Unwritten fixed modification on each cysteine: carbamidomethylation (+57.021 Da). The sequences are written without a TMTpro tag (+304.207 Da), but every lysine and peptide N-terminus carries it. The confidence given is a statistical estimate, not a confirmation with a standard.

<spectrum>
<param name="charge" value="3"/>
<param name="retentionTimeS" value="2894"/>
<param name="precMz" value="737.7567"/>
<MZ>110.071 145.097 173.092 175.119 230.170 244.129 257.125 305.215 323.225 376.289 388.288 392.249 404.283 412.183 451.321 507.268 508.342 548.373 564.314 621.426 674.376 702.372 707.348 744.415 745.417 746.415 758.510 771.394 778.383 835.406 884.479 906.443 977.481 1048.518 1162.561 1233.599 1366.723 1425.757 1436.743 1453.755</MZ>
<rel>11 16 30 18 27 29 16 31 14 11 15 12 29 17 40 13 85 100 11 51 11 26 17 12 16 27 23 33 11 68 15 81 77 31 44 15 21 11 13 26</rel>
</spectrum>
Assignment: DKDNGNNSPLPK
ID confidence: 0.90
Formula: C77[13C]21H162N20[15N]6O30
Theoretical neutral mass: 2210.2477 Da
Mass error: +0.3 ppm
Backbone bonds with an ion: 4 of 11
Protein match: Family with sequence similarity 117, member B (Fam117b, F1M8D5)
Residues: 437-448
Order not shown by the fragments: D1-N7, P9-L10
Fragment annotation:
y2 548.373
y1 451.321
tag ion 305.215
b8 1453.755
y4 758.510
b7 1366.723
a1 392.249
a8 1425.757

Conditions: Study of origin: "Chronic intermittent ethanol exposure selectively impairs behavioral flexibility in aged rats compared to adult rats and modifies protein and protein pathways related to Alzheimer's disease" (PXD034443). Sample source (organism): Rattus norvegicus. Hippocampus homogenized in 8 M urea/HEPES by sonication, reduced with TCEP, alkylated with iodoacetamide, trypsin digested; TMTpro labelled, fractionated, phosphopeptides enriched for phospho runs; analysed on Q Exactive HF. Experimental condition: material: hippocampus; time: young adult (8 weeks old at start); tmt mix: ethanol gavage and water gavage rats; fraction: 4. Enzymatic digestion was performed using trypsin. Measurements were performed with Q Exactive HF as the instrument.